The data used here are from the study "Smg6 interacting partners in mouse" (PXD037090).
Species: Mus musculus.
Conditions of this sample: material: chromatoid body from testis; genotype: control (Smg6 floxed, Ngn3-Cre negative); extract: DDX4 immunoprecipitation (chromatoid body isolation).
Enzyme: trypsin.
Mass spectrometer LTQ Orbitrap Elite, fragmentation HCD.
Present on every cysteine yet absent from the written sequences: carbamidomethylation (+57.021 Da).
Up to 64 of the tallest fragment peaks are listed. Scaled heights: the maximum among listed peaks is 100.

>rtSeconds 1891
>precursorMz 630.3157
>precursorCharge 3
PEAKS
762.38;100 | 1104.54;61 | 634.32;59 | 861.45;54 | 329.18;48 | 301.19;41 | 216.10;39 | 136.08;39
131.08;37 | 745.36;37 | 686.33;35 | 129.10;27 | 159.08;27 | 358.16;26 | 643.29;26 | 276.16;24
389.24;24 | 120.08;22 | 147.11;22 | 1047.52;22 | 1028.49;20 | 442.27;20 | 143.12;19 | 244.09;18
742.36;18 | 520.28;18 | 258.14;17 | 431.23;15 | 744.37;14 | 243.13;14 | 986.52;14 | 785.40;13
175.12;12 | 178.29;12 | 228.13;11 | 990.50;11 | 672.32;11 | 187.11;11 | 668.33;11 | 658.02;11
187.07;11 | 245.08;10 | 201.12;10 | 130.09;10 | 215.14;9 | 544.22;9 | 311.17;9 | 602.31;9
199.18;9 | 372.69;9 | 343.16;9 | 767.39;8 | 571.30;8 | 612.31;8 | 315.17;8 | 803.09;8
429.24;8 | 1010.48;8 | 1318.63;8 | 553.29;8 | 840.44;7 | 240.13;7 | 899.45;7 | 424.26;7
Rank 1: SAGIIEDVGGEVQNMLEK
Conf.: confident
Alternative assignments: none
Cleavages seen: 16 of 17
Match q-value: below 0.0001
Taxon: Mus musculus
Ions assigned:
y1 +K	147.11
y2 +E	276.16
y3 +L	389.24
y4 +M	520.28
y5 +N	634.32
y6 +Q	762.38
y7 +V	861.45
y7^2	431.23
y8 +E	990.50
y9 +G	1047.52
y10 +G	1104.54
y12 +DV	1318.63
b2 +SA	159.08
b3 +G	216.10
b4 +I	329.18
b5 +I	442.27
b7 +ED	686.33
b8 +V	785.40
b10 +GG	899.45
b11 +E	1028.49
y1-18	129.10
y1-17	130.09
y2-18	258.14
y6-18	744.37
y6-17	745.36
y6-18^2	372.69
b4-18	311.17
b5-18	424.26
b7-18	668.33
b8-18	767.39
b11-18	1010.48
a2	131.08
a4	301.19
internal GE	187.07
internal IE-28	215.14
internal VQ	228.13
internal IE	243.13
internal GGE	244.09
internal ED	245.08
internal VGGE	343.16
internal IED	358.16